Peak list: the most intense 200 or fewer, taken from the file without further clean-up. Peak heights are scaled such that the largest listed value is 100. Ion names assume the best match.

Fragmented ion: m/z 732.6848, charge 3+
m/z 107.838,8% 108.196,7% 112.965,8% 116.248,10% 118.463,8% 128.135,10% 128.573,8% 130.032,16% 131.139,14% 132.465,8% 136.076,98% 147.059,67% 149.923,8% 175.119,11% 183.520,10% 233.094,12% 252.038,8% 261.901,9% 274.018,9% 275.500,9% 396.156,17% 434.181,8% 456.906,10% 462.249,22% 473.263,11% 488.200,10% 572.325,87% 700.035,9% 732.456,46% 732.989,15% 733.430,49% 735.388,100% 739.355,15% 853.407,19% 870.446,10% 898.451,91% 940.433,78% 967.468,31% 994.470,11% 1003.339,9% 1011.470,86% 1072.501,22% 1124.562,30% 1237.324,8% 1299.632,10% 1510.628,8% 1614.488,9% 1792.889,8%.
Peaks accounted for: 128.135 is tag reporter; 131.139 is tag reporter; 136.076 is imm Y; 175.119 is y1; 462.249 is y4; 572.325 is b4; 735.388 is b5; 739.355 is y6; 853.407 is y7; 898.451 is b6; 940.433 is y8; 1011.470 is y9; 1072.501 is b7; 1124.562 is y10
Likeliest peptide: [+229.1629]-DAGVYYC[+71.0371]LASNNYGMVR, 99%
Chemical formula: C93[13C]4H147N24[15N]O29S2 | Theoretical neutral mass: 2195.0343 Da | Precursor mass error: -0.8 ppm | Matched intensity: 59% | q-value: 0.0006 | Source protein: Contactin-1 (Cntn1, P12960) | Location: 108-124 | Organism: Mus musculus | Measured neutral mass: 2195.033 Da | Order taken from the database: D1-V4, N12-Y13, G14-V16

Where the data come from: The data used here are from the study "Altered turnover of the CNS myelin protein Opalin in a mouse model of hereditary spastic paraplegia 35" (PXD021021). The sample derives from Mus musculus. Conditions of this sample: material: brain myelin; mixed conditions: wild type and FA2H knockout at 6, 13 and 17 months. Peptides were generated by digestion with trypsin. For these measurements the instrument was LTQ Orbitrap Velos. Note that fragments of known charge are reported as if singly charged.